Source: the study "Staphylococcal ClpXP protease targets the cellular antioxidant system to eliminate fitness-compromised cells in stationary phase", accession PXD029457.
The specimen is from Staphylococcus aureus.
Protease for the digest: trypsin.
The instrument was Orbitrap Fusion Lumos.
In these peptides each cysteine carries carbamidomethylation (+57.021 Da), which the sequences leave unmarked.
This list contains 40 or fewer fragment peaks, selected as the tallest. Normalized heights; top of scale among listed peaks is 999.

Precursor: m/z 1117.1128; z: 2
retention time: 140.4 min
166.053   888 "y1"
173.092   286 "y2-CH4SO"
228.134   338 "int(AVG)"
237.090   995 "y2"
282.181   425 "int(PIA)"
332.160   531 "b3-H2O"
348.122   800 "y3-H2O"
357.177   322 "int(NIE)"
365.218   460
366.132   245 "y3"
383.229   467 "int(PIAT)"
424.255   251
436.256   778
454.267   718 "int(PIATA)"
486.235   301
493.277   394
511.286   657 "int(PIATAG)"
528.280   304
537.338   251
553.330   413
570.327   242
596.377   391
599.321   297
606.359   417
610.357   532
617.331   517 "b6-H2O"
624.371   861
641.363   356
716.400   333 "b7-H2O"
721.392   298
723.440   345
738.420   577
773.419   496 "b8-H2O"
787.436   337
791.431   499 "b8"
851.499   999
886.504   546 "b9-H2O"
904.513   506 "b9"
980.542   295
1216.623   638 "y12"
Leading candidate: YSVLTAVGLLPIATAGINIEAM[+15.9949]
Match probability: 0.90
Mods: oxidation on M22; Chemical formula: C101H169N23O31S; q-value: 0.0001; Peptide ends: one end was not made by the enzyme; Residues whose order the peaks leave open: Y1-G8, P11-I19